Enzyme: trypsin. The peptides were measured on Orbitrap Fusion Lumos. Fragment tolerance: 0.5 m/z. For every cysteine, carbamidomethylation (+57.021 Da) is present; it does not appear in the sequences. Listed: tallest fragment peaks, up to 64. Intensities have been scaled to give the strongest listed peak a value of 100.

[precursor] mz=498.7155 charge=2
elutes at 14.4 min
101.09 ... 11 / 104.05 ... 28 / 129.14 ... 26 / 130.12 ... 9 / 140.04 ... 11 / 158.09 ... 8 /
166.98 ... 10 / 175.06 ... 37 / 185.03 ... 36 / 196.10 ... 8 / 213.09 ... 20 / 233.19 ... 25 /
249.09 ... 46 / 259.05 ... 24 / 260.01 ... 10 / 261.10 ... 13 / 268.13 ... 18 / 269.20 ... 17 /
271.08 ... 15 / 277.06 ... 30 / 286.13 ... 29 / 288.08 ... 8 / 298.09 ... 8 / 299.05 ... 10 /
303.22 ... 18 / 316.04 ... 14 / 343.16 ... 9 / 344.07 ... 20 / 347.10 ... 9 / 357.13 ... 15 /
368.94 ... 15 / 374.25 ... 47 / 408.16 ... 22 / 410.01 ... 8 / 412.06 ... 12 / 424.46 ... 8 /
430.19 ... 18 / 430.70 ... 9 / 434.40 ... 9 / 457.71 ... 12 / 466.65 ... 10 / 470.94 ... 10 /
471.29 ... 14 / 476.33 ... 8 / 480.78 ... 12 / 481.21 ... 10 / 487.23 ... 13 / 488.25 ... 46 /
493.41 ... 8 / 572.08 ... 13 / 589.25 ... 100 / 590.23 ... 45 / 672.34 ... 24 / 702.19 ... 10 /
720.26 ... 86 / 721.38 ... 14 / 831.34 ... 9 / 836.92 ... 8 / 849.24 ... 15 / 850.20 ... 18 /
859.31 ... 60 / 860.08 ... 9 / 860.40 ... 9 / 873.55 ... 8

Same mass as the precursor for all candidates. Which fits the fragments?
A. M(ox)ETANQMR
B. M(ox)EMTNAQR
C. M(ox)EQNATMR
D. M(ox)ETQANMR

B
Tally of matched b and y ions: 5 for A, 9 for B, 5 for C and 4 for D.

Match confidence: 99%
Identified fragments: [(589.25, "y5"), (720.26, "y6"), (374.25, "y3"), (488.25, "y4"), (249.09, "a2"), (590.23, "y5 13C"), (175.06, "y1"), (277.06, "b2"), (286.13, "y2-17 or y5-18^2+"), (104.05, "immonium M"), (259.05, "b2-18"), (408.16, "b3"), (303.22, "y2"), (849.24, "y7"), (357.13, "y3-17"), (721.38, "y6 13C"), (831.34, "y7-18"), (158.09, "y1-17")]